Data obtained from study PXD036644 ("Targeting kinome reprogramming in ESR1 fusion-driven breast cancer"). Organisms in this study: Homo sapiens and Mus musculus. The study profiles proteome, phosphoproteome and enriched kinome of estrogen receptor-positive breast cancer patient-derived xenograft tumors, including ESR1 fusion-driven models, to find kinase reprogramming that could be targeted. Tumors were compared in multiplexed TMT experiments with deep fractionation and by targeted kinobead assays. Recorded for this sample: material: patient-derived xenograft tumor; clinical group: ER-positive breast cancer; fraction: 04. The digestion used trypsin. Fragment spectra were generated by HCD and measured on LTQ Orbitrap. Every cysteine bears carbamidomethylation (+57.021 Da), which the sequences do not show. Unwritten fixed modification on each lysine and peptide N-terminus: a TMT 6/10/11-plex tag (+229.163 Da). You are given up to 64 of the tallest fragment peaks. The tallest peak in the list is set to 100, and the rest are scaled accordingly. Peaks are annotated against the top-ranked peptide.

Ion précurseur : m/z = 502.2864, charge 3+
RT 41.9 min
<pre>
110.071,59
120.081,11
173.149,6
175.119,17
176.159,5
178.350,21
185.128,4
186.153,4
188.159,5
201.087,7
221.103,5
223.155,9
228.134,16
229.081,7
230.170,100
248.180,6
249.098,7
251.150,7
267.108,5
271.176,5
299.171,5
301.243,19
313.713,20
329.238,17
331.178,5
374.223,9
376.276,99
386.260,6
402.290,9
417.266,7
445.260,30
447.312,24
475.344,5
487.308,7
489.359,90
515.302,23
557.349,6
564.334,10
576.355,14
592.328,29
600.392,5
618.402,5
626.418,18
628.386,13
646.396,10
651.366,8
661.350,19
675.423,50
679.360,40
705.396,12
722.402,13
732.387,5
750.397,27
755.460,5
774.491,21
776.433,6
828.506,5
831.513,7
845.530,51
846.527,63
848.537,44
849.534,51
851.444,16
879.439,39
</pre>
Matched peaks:
mz,ion
376.28,y1 +K
489.36,y2 +L
626.42,y3 +H
313.71,y3++
755.46,y4 +E
374.22,b2 +GS
445.26,b3 +A
592.33,b4 +F
679.36,b5 +S
750.40,b6 +A
879.44,b7 +E
661.35,b5-H2O
732.39,b6-H2O
417.27,a3
564.33,a4
651.37,a5
722.40,a6
851.44,a7
110.07,imm(H)
120.08,imm(F)
230.17,cleaved tag
Plausible peptides:
  GSAFSAEHLK | 0.99
PTMs: only the fixed ones; Share of listed intensity explained: 51%; Backbone bonds with an ion: 8 of 9; Protein: UV radiation resistance-associated gene protein (UVRAG, Q9P2Y5); Residues: 276-285; Organism: Homo sapiens; Precursor neutral mass: 1503.837 Da; Stretches of unproven order: G1-S2